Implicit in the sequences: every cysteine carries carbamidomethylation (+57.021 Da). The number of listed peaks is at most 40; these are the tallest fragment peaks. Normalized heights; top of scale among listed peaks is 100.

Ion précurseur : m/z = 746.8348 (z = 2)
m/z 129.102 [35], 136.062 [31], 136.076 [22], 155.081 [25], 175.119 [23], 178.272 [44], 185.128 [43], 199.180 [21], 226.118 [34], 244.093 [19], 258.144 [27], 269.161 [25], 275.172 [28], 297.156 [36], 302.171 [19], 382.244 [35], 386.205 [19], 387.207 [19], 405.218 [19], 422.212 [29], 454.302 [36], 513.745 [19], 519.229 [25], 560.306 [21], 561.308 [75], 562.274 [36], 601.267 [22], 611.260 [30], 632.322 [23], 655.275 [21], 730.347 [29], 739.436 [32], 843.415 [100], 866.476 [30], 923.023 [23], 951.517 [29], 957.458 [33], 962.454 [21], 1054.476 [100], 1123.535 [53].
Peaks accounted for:
y(1) +R: 175.12
y(4) +FFY: 632.32
y(6) +PN: 843.42
y(6)²⁺: 422.21
y(7) +N: 957.46
y(9)²⁺ +PS(+79.97): 611.26
b(2) +LA: 185.13
y(8)-H3PO4²⁺: 513.75
y(9)-H3PO4: 1123.54
y(9)-H3PO4²⁺: 562.27
imm(Y): 136.08
Matches:
  LASPS(+79.97)NPNFFYR 99%
Elemental formula: C66H94N17O21P | Monoisotopic mass: 1491.6548 Da | Order not shown by the fragments: L1-A2, P4-S5, P7-N8, F9-Y11

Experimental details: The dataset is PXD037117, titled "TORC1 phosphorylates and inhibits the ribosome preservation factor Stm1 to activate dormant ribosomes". Organisms in this study: Saccharomyces cerevisiae and Homo sapiens. Recorded for this sample: extract: phosphopeptides (Fe(III)-IMAC enrichment). The instrument used was Orbitrap Fusion Lumos.